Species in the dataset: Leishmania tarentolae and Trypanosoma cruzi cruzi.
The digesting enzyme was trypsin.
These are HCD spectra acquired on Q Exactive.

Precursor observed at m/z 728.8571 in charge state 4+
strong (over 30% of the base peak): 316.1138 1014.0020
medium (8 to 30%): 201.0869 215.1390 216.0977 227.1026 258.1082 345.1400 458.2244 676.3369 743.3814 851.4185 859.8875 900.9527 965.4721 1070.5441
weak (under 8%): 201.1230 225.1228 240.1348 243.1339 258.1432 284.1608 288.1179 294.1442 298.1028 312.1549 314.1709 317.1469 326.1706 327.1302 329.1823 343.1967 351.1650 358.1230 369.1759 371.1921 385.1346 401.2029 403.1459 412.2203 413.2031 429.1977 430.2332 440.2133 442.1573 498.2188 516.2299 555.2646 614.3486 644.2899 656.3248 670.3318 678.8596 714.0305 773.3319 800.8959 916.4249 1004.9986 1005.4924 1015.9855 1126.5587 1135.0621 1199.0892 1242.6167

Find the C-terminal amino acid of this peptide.
Residue: arginine (R).

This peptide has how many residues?
26 residues in total.

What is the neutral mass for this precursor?
It comes to 2911.399 Da, via (m/z − 1.00728) × 4.

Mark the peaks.
678.86 [y11++], 743.38 [y12++ +E], 800.90 [y13++ +D], 851.42 [y14++ +T], 900.95 [y15++ +V], 965.47 [y16++ +E], 1014.00 [y17++ +P], 676.34 [y17+++], 1070.54 [y18++ +L], 714.03 [y18+++], 1135.06 [y19++ +E], 1199.09 [y21++ +GA], 1242.62 [y22++ +S], 316.11 [b3 +DAE], 429.20 [b4 +L], 516.23 [b5 +S], 644.29 [b7 +GA], 773.33 [b8 +E], 1005.00 [y17-H2O++], 1005.49 [y17-NH3++], 1126.56 [y19-NH3++], 298.10 [b3-H2O], 498.22 [b5-H2O], 288.12 [a3], 401.20 [a4], 201.09 [int. AE], 201.12 [int. LS], 215.14 [int. EL-CO], 216.10 [int. SGA], 225.12 [int. EL-H2O], 227.10 [int. PE], 240.13 [int. LSG-H2O], 243.13 [int. EL], 258.11 [int. GAE], 258.14 [int. LSG], 314.17 [int. AEL], 326.17 [int. PEV], 329.18 [int. LSGA], 345.14 [int. SGAE], 371.19 [int. GAEL]

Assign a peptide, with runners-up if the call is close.
DAELSGAELPEVTDEEANRYHNLALR
Certainty: near certain, 99%

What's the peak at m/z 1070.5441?
That's y18++ at m/z 1070.5441, in other words the last 18 residues (LPEVTDEEANRYHNLALR), charge 2+.